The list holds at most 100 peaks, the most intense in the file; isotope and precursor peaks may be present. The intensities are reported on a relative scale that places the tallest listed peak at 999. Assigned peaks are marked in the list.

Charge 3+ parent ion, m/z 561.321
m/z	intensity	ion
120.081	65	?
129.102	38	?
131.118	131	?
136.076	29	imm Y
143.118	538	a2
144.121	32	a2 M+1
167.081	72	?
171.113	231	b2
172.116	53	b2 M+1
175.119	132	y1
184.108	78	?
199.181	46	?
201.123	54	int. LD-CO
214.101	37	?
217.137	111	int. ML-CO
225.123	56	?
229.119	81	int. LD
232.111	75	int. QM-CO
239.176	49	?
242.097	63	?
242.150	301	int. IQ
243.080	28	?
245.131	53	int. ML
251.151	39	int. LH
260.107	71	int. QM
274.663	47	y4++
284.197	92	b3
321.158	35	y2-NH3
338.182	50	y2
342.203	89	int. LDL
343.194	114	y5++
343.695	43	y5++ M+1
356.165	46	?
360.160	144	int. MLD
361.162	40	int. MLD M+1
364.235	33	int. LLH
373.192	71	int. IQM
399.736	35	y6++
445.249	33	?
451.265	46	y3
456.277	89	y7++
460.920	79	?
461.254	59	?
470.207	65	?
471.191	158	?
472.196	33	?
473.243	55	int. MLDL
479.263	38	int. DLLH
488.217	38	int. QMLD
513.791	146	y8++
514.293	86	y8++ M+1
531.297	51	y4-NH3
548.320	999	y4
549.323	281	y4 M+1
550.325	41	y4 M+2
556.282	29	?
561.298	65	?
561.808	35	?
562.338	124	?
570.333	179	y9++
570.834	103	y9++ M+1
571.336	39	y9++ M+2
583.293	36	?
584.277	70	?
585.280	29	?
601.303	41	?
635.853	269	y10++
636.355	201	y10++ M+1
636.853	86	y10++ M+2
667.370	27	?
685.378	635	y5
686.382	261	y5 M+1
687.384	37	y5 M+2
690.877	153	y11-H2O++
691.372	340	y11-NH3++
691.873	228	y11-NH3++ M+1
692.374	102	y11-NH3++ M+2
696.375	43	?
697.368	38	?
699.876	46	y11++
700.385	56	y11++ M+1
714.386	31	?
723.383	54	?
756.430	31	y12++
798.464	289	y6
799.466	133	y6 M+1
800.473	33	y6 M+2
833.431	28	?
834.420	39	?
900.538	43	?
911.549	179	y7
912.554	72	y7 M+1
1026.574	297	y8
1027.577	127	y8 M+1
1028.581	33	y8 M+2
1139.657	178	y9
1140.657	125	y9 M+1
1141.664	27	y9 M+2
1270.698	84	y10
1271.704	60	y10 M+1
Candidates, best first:
1. GLIQMLDLLHPIYR	firm, 99%
Modifications: none; Chemical formula: C78H128N20O19S; Calculated monoisotopic mass: 1680.9385 Da; Share of listed intensity explained: 83%; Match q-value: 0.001; Protein match: S-adenosylmethionine synthase (metK, Q7N119); Taxon: Photorhabdus laumondii; Measured neutral mass: 1680.941 Da; Stretches of unproven order: G1-L2

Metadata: Organism(s): Photorhabdus laumondii. Proteolytic enzyme: trypsin. MS instrument: Q Exactive.